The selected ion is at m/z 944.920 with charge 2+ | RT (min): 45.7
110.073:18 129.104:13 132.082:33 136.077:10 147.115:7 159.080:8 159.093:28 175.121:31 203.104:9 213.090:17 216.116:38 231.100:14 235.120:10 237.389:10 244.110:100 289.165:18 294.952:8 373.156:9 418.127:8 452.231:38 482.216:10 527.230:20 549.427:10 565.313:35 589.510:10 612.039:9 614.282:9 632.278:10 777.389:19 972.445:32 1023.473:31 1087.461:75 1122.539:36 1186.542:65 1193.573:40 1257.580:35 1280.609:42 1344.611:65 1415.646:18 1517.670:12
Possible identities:
1) GWETASAVDM[Oxidation]MELYNR, probability 50%
2) GWETASAVDMM[Oxidation]ELYNR, probability 50%
Species: Homo sapiens
Peak identities for the leading candidate:
110.073 18 unknown
129.104 13 unknown
132.082 33 unknown
136.077 10 imm(Y)
147.115 7 unknown
159.080 8 AS internal
159.093 28 imm(W)
175.121 31 y1
203.104 9 ET-CO internal
213.090 17 ET-H2O internal
216.116 38 a2
231.100 14 ET internal
235.120 10 unknown
237.389 10 unknown
244.110 100 b2
289.165 18 y2
294.952 8 unknown
373.156 9 b3
418.127 8 unknown
452.231 38 y3
482.216 10 unknown
527.230 20 b5-H2O
549.427 10 unknown
565.313 35 y4
589.510 10 unknown
612.039 9 unknown
614.282 9 unknown
632.278 10 b6
777.389 19 unknown
972.445 32 y7
1023.473 31 y8-CH4SO
1087.461 75 y8
1122.539 36 y9-CH4SO
1186.542 65 y9
1193.573 40 y10-CH4SO
1257.580 35 y10
1280.609 42 y11-CH4SO
1344.611 65 y11
1415.646 18 y12
1517.670 12 unknown

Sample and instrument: Source organism: Homo sapiens. Fragmentation: HCD.